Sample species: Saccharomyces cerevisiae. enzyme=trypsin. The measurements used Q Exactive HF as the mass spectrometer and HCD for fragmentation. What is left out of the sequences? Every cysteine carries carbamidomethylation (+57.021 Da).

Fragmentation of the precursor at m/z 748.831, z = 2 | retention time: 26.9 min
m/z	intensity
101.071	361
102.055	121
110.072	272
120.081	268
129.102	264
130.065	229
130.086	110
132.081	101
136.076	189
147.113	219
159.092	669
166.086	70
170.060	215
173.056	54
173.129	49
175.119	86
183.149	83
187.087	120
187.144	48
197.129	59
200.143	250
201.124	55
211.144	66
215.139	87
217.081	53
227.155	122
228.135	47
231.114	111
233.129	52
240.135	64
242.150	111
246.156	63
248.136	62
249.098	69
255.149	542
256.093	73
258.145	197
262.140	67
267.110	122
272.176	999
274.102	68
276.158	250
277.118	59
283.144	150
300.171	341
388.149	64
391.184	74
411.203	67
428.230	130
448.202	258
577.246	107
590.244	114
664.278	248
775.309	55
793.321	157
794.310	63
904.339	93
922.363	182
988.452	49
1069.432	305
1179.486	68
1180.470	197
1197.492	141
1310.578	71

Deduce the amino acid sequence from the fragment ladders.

The 2+ precursor at m/z 748.831 corresponds to a neutral mass of 1495.647 Da.

y ions read from the C-terminal end; the starting point is water plus a proton (19.018):
y1 147.113: +128.095 = K
y2 276.158: +129.045 = E
y3 391.184: +115.026 = D
y4 448.202: +57.018 = G
y5 577.246: +129.044 = E
y6 664.278: +87.032 = S
y7 793.321: +129.043 = E
y8 922.363: +129.042 = E
y9 1069.432: +147.069 = F
y10 1197.492: +128.060 = Q
y11 1310.578: +113.086 = L/I
The gap from the last y ion to the whole peptide (MH+) is 186.08, which corresponds to W

b series, N-terminal residue first, counted from a proton (1.007):
b2 300.171: +299.164 = a gap that could be L/I + W
b3 428.230: +128.059 = Q

Peptide matched to the spectrum: WLQFEESEGDEK, computed mass 1495.647 Da. The mass differences alone cannot distinguish L from I.

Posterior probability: 99%
Assignments:
mz,ion
101.071,imm(Q)
102.055,imm(E)
120.081,imm(F)
129.102,y1-H2O
130.086,y1-NH3
147.113,y1
159.092,imm(W)
173.056,internal GD
217.081,internal ES
242.150,internal LQ
256.093,internal SEG-H2O
258.145,y2-H2O
272.176,a2
274.102,internal SEG
276.158,y2
277.118,internal FE
300.171,b2
391.184,y3
411.203,b3-NH3
428.230,b3
448.202,y4
577.246,y5
590.244,y10-H2O^2
664.278,y6
775.309,y7-H2O
793.321,y7
922.363,y8
1069.432,y9
1179.486,y10-H2O
1180.470,y10-NH3
1197.492,y10
1310.578,y11